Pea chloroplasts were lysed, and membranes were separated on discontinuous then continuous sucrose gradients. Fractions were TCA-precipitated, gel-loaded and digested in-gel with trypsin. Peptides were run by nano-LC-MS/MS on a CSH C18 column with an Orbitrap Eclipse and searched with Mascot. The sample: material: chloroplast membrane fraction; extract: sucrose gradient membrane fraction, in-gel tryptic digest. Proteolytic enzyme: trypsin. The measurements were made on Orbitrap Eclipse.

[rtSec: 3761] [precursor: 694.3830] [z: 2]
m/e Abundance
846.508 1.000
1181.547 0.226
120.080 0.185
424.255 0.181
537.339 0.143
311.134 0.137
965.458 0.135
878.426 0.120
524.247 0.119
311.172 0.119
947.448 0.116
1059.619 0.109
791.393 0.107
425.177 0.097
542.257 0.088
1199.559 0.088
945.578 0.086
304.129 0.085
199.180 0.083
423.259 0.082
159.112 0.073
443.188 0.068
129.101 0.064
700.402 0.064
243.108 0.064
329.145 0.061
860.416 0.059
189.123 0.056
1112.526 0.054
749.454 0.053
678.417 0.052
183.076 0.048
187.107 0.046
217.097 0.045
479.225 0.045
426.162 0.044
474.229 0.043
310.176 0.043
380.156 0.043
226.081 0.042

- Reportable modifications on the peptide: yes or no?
  No, nothing to report.

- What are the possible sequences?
  EAQNVPAAAILYK - 0.99

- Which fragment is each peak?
  m/z 129.101: y(1)-H2O
m/z 183.076: b(2)-H2O
m/z 243.108: int. QN
m/z 310.176: y(2)
m/z 311.134: b(3)-H2O
m/z 311.172: int. NVP
m/z 329.145: b(3)
m/z 423.259: y(3)
m/z 424.255: int. PAAAI
m/z 425.177: b(4)-H2O
m/z 426.162: b(4)-NH3
m/z 443.188: b(4)
m/z 524.247: b(5)-H2O
m/z 537.339: int. PAAAIL
m/z 542.257: b(5)
m/z 678.417: y(6)
m/z 749.454: y(7)
m/z 846.508: y(8)
m/z 945.578: y(9)
m/z 1059.619: y(10)
Probable co-eluting peptide: KFVEDTASSFSVA (2+, m/z 694.34): y(2) 189.123, b(7) 791.393, b(8) 878.426, b(9) 965.458, b(10) 1112.526, b(11) 1199.559